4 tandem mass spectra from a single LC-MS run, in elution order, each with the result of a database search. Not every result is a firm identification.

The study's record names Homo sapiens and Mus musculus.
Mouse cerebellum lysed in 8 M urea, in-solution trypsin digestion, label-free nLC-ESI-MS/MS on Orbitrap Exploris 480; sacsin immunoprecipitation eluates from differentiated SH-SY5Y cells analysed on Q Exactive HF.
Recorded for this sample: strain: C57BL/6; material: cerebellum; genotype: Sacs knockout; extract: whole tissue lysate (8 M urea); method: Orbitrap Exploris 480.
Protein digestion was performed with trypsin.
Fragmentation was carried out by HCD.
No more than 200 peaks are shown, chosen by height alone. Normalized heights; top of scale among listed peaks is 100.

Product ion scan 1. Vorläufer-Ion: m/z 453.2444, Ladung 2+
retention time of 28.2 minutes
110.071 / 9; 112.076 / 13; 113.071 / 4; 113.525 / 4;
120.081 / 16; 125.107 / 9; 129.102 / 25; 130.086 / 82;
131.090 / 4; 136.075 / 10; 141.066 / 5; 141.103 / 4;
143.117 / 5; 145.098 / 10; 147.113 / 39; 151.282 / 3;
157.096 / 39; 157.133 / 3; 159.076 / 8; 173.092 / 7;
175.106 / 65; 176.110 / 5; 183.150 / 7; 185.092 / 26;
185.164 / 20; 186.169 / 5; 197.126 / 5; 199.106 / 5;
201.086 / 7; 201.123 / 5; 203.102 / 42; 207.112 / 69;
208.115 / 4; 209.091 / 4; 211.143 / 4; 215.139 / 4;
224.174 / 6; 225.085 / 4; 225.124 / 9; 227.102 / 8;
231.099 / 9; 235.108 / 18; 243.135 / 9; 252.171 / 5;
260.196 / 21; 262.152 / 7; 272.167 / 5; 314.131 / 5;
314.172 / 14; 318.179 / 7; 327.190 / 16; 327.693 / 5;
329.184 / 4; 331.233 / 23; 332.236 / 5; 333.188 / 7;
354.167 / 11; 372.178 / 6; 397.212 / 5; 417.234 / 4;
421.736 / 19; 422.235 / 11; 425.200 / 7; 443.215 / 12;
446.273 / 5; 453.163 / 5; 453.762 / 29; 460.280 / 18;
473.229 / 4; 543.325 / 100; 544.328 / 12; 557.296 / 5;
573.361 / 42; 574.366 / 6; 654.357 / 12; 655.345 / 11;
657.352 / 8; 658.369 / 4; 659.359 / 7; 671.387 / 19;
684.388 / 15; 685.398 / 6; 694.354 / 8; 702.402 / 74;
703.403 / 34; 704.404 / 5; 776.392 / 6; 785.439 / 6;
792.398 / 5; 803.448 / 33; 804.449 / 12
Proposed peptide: SFQPLASR, probability 80%
Marked peaks: y2 (262.152); y3 (333.188); y4 (446.273); y5 (543.325); y5++ (272.167); y6 (671.387); b2 (235.108); y6-NH3 (654.357); y6-H2O++ (327.190); a2 (207.112); immonium F (120.081); a2 isotope (208.115); y6-H2O++ isotope (327.693); y5 isotope (544.328)
Probable second peptide in the scan: TTELEALK (2+), giving y1 (147.113); b2 (203.102); y2 (260.196); y3 (331.233); y4 (460.280); y5 (573.361); y6 (702.402); y7 (803.448)

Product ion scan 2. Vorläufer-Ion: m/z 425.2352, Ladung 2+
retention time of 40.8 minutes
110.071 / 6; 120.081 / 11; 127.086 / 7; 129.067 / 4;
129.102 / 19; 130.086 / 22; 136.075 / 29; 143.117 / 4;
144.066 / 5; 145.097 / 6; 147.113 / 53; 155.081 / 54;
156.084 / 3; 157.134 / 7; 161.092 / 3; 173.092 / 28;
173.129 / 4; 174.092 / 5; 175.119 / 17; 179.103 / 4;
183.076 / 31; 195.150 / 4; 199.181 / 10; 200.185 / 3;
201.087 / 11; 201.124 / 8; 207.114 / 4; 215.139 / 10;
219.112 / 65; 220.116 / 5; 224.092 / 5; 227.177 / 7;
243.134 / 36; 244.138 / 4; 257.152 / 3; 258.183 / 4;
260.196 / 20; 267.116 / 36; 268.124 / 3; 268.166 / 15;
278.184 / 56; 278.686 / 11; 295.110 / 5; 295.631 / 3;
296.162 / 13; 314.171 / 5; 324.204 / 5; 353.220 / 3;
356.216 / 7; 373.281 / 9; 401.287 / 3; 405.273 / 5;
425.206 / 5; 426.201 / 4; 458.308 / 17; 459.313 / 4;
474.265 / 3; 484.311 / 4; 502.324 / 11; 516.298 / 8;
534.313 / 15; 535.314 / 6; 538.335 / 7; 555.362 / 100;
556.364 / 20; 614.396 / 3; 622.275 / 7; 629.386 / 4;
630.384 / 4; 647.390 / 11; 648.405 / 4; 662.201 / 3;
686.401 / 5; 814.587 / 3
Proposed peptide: YMPGLLR, probability 85%
Modifications: none; Formula: C39H64N10O9S; Residues whose order the peaks leave open: none
Marked peaks: y1 (175.119); y3 (401.287); y4 (458.308); y5 (555.362); y5++ (278.184); y6 (686.401); b2 (295.110); y5-NH3 (538.335); a2 (267.116); int. PGL (268.166); immonium Y (136.075); y5++ isotope (278.686); y4 isotope (459.313); y5 isotope (556.364)

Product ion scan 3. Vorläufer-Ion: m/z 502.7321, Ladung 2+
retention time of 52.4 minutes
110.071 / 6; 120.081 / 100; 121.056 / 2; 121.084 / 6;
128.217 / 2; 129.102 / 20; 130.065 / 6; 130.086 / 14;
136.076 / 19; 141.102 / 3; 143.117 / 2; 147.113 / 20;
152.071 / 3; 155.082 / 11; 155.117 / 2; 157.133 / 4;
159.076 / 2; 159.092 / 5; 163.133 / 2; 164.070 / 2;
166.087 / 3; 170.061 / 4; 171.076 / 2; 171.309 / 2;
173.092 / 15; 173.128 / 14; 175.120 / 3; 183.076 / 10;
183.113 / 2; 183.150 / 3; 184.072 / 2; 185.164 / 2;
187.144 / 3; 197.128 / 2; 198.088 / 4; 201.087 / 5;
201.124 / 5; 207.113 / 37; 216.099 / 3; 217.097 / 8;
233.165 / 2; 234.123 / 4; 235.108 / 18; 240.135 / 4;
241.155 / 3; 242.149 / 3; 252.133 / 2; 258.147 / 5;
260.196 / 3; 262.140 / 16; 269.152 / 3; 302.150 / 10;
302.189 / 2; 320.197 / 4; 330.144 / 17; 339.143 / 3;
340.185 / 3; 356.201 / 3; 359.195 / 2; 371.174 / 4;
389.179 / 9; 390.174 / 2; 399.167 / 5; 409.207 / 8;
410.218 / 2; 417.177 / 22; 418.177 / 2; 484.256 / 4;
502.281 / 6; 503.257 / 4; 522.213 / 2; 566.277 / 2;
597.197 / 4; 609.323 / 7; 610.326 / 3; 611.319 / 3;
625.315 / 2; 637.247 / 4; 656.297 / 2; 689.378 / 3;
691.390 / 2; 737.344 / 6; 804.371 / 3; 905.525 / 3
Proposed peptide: no confident match

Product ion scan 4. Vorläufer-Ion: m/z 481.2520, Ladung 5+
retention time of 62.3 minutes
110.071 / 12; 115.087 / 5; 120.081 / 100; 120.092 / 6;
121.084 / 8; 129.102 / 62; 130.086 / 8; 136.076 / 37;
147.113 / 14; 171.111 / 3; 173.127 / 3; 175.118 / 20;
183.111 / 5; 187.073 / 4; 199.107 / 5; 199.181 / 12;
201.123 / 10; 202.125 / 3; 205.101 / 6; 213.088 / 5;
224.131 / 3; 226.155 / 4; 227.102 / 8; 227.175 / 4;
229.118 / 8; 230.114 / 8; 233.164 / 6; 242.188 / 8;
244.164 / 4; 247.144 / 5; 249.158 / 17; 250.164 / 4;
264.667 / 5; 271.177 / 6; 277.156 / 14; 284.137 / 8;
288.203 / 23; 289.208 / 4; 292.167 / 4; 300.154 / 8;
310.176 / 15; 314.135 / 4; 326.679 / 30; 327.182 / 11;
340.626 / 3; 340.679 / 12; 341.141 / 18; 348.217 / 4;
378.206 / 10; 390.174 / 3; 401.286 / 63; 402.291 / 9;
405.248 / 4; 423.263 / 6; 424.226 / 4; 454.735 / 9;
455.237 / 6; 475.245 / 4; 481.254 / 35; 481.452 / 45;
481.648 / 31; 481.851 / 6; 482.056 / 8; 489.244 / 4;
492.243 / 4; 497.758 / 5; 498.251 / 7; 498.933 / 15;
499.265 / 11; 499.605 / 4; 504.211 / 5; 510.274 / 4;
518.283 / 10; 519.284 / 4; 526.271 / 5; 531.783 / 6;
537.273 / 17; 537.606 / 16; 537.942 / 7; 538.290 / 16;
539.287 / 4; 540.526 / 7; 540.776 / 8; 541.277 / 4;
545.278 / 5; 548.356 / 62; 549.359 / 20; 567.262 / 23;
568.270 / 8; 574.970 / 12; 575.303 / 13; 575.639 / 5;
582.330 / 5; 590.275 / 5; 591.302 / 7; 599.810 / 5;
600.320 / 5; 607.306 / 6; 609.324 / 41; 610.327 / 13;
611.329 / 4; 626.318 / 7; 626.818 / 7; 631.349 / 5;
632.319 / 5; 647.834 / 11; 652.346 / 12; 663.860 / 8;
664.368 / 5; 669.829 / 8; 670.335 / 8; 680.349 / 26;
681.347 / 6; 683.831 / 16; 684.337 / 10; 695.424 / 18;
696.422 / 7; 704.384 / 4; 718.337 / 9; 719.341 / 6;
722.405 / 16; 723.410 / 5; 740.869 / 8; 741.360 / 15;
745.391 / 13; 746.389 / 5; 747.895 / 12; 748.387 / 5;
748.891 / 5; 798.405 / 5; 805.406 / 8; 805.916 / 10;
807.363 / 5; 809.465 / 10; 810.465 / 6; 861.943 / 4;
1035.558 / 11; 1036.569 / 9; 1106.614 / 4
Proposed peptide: no peptide assigned
Seems to contain ions of: IKYPENFFLLR (3+), giving y1 (175.118); b2 (242.188); y2 (288.203); y3 (401.286); b3 (405.248); y4 (548.356); b5 (631.349); y5 (695.424); b6 (745.391); y6 (809.465); y8 (1035.558)